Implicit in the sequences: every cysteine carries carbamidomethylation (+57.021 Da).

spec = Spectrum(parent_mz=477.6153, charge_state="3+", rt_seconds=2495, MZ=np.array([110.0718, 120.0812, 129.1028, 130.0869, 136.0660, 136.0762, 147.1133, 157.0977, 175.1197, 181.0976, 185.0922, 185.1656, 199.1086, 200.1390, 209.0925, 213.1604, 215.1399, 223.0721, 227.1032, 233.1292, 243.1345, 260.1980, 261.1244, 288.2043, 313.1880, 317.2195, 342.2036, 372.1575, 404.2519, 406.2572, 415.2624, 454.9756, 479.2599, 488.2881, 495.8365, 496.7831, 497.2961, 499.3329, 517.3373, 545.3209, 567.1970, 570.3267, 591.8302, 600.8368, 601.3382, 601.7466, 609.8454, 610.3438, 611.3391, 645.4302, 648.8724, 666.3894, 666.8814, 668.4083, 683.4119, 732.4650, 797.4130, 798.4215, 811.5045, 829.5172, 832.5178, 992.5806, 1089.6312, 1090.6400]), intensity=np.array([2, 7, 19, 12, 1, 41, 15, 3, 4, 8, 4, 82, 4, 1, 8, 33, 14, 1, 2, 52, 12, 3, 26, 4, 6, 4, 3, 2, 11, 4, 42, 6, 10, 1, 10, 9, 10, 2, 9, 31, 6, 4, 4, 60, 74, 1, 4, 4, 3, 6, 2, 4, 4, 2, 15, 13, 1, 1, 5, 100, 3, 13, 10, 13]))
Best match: VLEPYPSKLSGLK 99%
Modifications: none | Formula: C67H111N15O19 | Calculated monoisotopic mass: 1429.8181 Da | Bond coverage: 12 of 12 | Source protein: Leucine--tRNA ligase, cytoplasmic (LARS1, Q9P2J5) | Position in protein: 271-283 | Species: Homo sapiens | Measured neutral mass: 1429.824 Da | Residues whose order the peaks leave open: none
Peak annotations:
829.5172 y8
185.1656 a2
601.3382 y11-H2O++ isotope
600.8368 y11-H2O++
233.1292 internal PY-CO
415.2624 y8++
136.0762 imm. Y
213.1604 b2
545.3209 y10++
261.1244 internal PY
129.1028 y1-H2O
147.1133 y1
215.1399 internal LE-CO
732.4650 y7
992.5806 y9
1090.6400 y10 isotope
243.1345 internal LE
130.0869 y1-NH3
404.2519 y4
1089.6312 y10
517.3373 y5
209.0925 internal EP-H2O
313.1880 internal PSK
645.4302 y6
811.5045 y8-H2O
666.3894 y12++
199.1086 internal EP-CO
570.3267 internal PSKLSG
610.3438 y11++ isotope
609.8454 y11++
317.2195 y3
406.2572 y8-H2O++
185.0922 internal PS
260.1980 y2
157.0977 internal PS-CO
342.2036 b3
227.1032 internal EP

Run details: Sample: Homo sapiens. Peptides were produced with trypsin as the protease. Tandem mass spectra were obtained by HCD.